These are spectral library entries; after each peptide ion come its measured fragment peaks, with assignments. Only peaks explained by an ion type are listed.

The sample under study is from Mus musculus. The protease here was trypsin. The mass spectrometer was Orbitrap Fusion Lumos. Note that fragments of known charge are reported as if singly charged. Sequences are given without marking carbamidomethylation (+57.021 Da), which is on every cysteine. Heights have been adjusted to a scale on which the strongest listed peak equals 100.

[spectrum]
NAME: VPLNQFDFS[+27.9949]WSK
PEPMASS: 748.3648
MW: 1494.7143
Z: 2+
[129.102,10] = y1-H2O
[130.086,8] = y1-NH3
[147.113,15] = y1
[159.092,19] = immonium W
[169.134,26] = a2
[183.149,49] = internal-PL-CO
[197.128,35] = b2
[211.144,26] = internal-PL
[216.135,6] = y2-H2O
[228.135,6] = internal-LN
[234.145,28] = y2
[243.109,11] = internal-NQ
[292.202,7] = b3-H2O
[310.212,7] = b3
[325.188,22] = internal-PLN
[420.224,11] = y3
[424.254,12] = b4
[453.248,10] = internal-PLNQ
[517.240,5] = y4-H2O
[535.254,13] = y4
[552.318,4] = b5
[600.313,5] = internal-PLNQF
[682.321,37] = y5
[715.339,16] = internal-PLNQFD
[797.352,35] = y6
[814.409,12] = b7
[944.417,57] = y7
[1055.457,16] = y8-NH3
[1072.474,16] = y8
[1186.520,100] = y9
[1299.597,57] = y10
[1396.657,94] = y11
[1495.731,36] = precursor
P(correct): 0.90

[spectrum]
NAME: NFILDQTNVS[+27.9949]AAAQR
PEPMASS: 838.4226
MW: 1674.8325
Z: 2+
[175.119,6] = y1
[187.072,1] = internal-S[+27.9949]A
[199.181,4] = internal-IL-CO
[227.176,1] = internal-IL
[233.164,2] = internal-FI-CO
[234.124,50] = a2
[261.160,3] = internal-FI
[262.119,49] = b2
[286.151,2] = y2-NH3
[303.179,3] = y2
[342.204,2] = internal-ILD
[347.210,3] = a3
[357.190,6] = b3-H2O
[358.177,4] = b3-NH3
[374.215,6] = y3
[375.204,55] = b3
[445.253,4] = y4
[488.286,2] = b4
[516.291,4] = y5
[585.309,2] = b5-H2O
[603.317,2] = b5
[631.318,25] = y6
[730.383,11] = y7
[832.421,3] = b7
[844.423,25] = y8
[928.449,2] = b8-H2O
[945.475,41] = y9
[1055.518,4] = y10-H2O
[1056.508,15] = y10-NH3
[1073.533,43] = y10
[1142.552,11] = b10-H2O
[1170.549,4] = y11-H2O
[1171.537,7] = y11-NH3
[1188.561,88] = y11
[1283.631,5] = y12-H2O
[1284.615,5] = b12-H2O
[1301.644,100] = y12
[1414.729,22] = y13
P(correct): 0.90

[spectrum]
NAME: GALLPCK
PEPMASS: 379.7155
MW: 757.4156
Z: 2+
[84.081,3] = immonium K-NH3
[86.096,36] = immonium L/I
[101.071,14] = a2
[129.066,10] = b2
[129.102,9] = y1-H2O
[130.086,5] = y1-NH3
[133.043,6] = immonium C(cam)
[147.113,12] = y1
[157.133,6] = internal-AL-CO
[183.149,4] = internal-LP-CO
[185.128,3] = internal-AL
[199.180,18] = internal-LL-CO
[211.144,4] = internal-LP
[227.176,3] = internal-LL
[230.096,19] = internal-PC-CO
[242.150,14] = b3
[258.091,36] = internal-PC
[289.133,7] = y2-H2O
[290.117,5] = y2-NH3
[307.144,43] = y2
[371.175,2] = internal-LPC
[386.185,3] = y3-H2O
[404.197,100] = y3
[499.272,3] = y4-H2O
[517.281,17] = y4
[630.360,2] = y5
P(correct): 0.98